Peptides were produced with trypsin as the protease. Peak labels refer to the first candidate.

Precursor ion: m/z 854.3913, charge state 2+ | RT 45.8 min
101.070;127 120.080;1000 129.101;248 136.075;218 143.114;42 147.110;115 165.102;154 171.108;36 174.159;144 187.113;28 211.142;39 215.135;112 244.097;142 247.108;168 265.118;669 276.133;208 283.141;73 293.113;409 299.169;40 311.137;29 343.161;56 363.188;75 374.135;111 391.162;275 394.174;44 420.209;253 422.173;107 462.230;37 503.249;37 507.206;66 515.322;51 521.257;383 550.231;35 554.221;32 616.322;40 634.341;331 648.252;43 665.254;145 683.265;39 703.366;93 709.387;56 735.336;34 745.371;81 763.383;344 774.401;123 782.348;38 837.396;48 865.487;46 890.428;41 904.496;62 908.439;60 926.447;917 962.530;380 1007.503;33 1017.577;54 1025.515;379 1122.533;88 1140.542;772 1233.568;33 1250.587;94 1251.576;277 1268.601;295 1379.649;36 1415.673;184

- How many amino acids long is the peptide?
  Residue count: 14.

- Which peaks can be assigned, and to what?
  120.080 is Imm-F, 926.447 is y8, 1140.542 is y10, 265.118 is a2, 293.113 is b2, 521.257 is y5, 1025.515 is y9, 763.383 is y7, 634.341 is y6, 1268.601 is y11, 1251.576 is y11-NH3, 391.162 is internal FQD, 420.209 is y4, 129.101 is y1-H2O, 136.075 is Imm-Y, 276.133 is internal FQ, 1415.673 is y12, 665.254 is b5-H2O, 101.070 is Imm-Q, 422.173 is b3-H2O, 1250.587 is y11-H2O, 1122.533 is y10-H2O, 745.371 is y7-H2O, 363.188 is y3, 507.206 is internal DVYE, 908.439 is y8-H2O, 343.161 is internal QDV, 683.265 is b5, 503.249 is y5-H2O, 550.231 is b4-H2O, 1007.503 is y9-H2O, 554.221 is internal YFQD, 311.137 is internal YF

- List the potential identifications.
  {"EYFQDVYELTGSEK": 0.99}

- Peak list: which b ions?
  b2 and b5.

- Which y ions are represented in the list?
  y3, y4, y5, y6, y7, y8, y9, y10, y11 and y12.